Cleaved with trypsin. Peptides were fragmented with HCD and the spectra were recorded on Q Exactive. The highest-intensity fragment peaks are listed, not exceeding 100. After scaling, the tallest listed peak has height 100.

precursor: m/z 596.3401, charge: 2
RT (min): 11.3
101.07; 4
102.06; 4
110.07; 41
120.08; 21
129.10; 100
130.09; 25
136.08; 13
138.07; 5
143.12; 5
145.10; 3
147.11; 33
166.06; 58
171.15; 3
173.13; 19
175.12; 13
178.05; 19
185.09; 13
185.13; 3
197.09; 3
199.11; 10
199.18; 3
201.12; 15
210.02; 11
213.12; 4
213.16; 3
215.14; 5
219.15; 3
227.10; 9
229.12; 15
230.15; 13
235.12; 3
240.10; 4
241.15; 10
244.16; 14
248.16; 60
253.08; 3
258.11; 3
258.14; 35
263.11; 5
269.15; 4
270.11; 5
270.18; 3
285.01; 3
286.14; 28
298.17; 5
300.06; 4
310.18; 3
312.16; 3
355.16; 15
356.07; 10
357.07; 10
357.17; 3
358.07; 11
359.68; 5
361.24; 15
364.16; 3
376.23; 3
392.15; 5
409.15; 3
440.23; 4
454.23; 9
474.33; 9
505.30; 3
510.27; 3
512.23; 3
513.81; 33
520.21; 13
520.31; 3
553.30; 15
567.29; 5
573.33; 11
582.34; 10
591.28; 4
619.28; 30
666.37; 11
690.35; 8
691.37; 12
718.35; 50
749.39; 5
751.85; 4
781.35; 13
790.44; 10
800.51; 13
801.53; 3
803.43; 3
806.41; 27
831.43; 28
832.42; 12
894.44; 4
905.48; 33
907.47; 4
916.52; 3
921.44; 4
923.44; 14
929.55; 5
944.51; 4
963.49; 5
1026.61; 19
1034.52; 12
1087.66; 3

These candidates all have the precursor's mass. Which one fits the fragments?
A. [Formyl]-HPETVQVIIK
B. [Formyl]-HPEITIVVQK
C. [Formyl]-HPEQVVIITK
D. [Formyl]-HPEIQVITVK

C, [Formyl]-HPEQVVIITK. Count of matched b and y ions: 8 for A, 8 for B, 17 for C and 8 for D.

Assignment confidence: 90%
Assigned peaks: {"immonium Q": 101.07, "immonium E": 102.06, "immonium H": 110.07, "y1-18": 129.10, "y1-17": 130.09, "a1": 138.07, "y1": 147.11, "b1": 166.06, "y2-18": 230.15, "a2": 235.12, "y2": 248.16, "b2": 263.11, "PEQ internal": 355.16, "EQV internal": 357.17, "b6^2+": 359.68, "y3": 361.24, "a3": 364.16, "b3": 392.15, "PEQV internal": 454.23, "y4": 474.33, "y9-17^2+": 505.30, "y9^2+": 513.81, "b4": 520.21, "PEQVV internal": 553.30, "a5": 591.28, "b5": 619.28, "a6": 690.35, "b6": 718.35, "y7": 800.51, "b7": 831.43, "a8": 916.52, "y8": 929.55, "b8": 944.51, "y9": 1026.61}